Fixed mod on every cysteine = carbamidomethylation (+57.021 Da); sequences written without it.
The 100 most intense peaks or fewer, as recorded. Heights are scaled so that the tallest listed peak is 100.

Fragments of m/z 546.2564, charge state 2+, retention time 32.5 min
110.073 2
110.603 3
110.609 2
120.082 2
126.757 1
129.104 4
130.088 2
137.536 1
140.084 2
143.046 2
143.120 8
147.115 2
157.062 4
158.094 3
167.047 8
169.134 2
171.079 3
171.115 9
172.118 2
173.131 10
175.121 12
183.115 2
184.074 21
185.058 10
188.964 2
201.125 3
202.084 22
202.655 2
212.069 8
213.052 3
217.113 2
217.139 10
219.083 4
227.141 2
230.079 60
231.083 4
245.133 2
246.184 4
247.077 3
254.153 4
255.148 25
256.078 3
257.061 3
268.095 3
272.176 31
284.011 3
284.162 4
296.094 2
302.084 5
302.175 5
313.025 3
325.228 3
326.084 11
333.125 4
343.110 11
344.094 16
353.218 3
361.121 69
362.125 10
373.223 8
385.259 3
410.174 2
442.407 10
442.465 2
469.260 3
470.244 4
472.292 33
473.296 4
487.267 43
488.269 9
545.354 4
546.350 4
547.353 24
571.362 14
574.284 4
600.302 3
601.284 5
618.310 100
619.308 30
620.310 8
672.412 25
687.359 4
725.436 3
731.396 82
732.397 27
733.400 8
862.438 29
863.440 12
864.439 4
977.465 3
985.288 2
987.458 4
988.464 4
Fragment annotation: 175.121 y1 +R, 272.176 y2 +P, 373.223 y3 +T, 487.267 y4 +N, 618.310 y5 +M, 731.396 y6 +L, 862.438 y7 +M, 977.465 y8 +D, 230.079 b2 +ND, 361.121 b3 +M, 158.094 y1-NH3, 255.148 y2-NH3, 469.260 y4-H2O, 470.244 y4-NH3, 600.302 y5-H2O, 601.284 y5-NH3, 212.069 b2-H2O, 213.052 b2-NH3, 343.110 b3-H2O, 344.094 b3-NH3, 202.084 a2, 333.125 a3, 217.139 int(ML-CO), 219.083 int(DM-CO), 245.133 int(ML), 247.077 int(DM), 231.083 b2 M+1, 362.125 b3 M+1, 488.269 y4 M+1, 619.308 y5 M+1, 620.310 y5 M+2, 732.397 y6 M+1, 733.400 y6 M+2, 863.440 y7 M+1, 864.439 y7 M+2
Suggested sequence: NDMLMNTPR, 0.99
Theoretical neutral mass: 1090.4899 Da; Error: +7.6 ppm; Cleavages seen: 8 of 8; Organism: Homo sapiens; Measured neutral mass: 1090.498 Da; Order not fixed by the main ion series: none

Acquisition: Sample source (organism): Homo sapiens. Fragmentation method: HCD.